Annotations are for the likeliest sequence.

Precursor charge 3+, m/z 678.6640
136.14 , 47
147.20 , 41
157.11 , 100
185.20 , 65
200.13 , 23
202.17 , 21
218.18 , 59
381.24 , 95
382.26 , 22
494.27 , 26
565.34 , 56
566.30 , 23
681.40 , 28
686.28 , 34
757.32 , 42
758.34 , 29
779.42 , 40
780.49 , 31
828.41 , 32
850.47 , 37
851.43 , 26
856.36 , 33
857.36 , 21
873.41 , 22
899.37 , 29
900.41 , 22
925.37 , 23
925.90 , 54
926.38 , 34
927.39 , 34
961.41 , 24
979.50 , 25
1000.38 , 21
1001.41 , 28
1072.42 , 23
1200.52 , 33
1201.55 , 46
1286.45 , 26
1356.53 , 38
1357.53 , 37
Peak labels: no ion series assigned
Candidate peptides: none found

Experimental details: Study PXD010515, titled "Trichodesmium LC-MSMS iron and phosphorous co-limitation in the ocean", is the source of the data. The sample under study is from Trichodesmium erythraeum IMS101. Experimental condition: strain: IMS101. Enzyme used for proteolysis: trypsin. The data come from Orbitrap Fusion. The fragment scans are low resolution (about ±0.5 m/z).